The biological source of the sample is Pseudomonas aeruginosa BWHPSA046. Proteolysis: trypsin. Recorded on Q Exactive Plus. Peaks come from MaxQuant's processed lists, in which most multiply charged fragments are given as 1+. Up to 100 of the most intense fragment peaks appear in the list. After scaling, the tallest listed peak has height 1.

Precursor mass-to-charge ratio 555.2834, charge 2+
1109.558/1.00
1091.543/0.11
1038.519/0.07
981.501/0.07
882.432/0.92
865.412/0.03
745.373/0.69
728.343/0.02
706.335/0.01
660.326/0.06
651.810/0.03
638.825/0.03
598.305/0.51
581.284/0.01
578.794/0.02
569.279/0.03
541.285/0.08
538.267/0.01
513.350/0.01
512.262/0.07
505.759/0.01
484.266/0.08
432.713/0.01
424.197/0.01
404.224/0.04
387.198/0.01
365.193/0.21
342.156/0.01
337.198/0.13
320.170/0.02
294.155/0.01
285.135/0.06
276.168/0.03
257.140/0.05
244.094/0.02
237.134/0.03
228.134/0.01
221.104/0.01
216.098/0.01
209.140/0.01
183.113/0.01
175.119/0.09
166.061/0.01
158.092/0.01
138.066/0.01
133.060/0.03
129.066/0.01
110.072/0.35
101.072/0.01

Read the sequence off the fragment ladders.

The neutral mass calculated from the precursor m/z 555.2834 and charge 2+ is 1108.552 Da.

y ladder (C-terminus first), start = water + proton (19.018):
y1 175.119: +156.101 = R
y2 276.168: +101.049 = T
y3 404.224: +128.056 = Q
y4 541.285: +137.061 = H
y5 598.305: +57.020 = G
y6 745.373: +147.068 = F
y7 882.432: +137.059 = H
y8 981.501: +99.069 = V
y9 1038.519: +57.018 = G
Last y -> MH+ (whole peptide): 71.04 = A

b ladder, read from the N-terminal end, beginning with a proton (1.007):
b? 129.066: +128.059 = a gap consistent with Q, or A + G
b? 228.134: +99.068 = V
b? 365.193: +137.059 = H
b? 512.262: +147.069 = F
b? 569.279: +57.017 = G
b? 706.335: +137.056 = H
Whole peptide (MH+, less water) minus the last b ion: 385.21 = an unread stretch

It matches AGVHFGHQTR, which is 1108.553 Da by calculation.

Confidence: 0.99
Fragment assignments: 101.07 [a2], 110.07 [imm(H)], 129.07 [b2], 158.09 [y1-NH3], 175.12 [y1], 209.14 [internal VH-CO], 228.13 [b3], 237.13 [internal VH], 257.14 [internal HF-CO], 276.17 [y2], 285.14 [internal HF], 294.16 [internal GVH], 337.20 [a4], 342.16 [internal HFG], 365.19 [b4], 387.20 [y3-NH3], 404.22 [y3], 424.20 [internal GHQT], 432.71 [y7-H2O^2], 484.27 [a5], 512.26 [b5], 541.29 [y4], 569.28 [b6], 581.28 [y5-NH3], 598.31 [y5], 706.34 [b7], 728.34 [y6-NH3], 745.37 [y6], 865.41 [y7-NH3], 882.43 [y7], 981.50 [y8], 1038.52 [y9], 1109.56 [p]